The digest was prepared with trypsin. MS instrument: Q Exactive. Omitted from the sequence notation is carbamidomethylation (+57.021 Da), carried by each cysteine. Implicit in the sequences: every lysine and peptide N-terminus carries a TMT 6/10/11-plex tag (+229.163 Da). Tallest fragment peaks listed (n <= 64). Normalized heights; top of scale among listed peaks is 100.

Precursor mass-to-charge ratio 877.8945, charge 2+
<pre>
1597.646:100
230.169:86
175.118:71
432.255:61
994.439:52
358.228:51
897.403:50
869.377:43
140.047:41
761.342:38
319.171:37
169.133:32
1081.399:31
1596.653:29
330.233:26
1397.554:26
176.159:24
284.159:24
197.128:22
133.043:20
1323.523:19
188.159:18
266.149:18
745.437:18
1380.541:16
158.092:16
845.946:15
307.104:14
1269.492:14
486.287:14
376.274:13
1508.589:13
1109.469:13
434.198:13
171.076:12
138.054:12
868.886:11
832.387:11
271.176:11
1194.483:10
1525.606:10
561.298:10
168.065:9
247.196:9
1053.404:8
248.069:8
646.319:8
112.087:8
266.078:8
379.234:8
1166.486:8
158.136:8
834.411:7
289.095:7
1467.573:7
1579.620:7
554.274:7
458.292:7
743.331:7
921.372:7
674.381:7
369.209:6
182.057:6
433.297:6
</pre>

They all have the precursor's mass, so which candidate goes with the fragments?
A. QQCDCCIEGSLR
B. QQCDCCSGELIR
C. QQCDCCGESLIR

Candidate A.

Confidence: 0.99
Ions assigned:
230.169	whole tag
175.118	y1
432.255	y4
994.439	y8
358.228	b1
869.377	p-NH3^2
761.342	b4
1081.399	b6
330.233	a1
1397.554	y11
133.043	imm. C(cam)
1323.523	b8
1380.541	b9
158.092	y1-NH3
1269.492	y10
486.287	b2
1109.469	y9
868.886	p-H2O^2
271.176	y2-NH3
1194.483	b7
561.298	y5
1053.404	a6
646.319	b3
112.087	imm. R-NH3
1166.486	a7
834.411	y7
289.095	int(QC)
1467.573	b10
458.292	a2
743.331	b4-H2O
921.372	b5
674.381	y6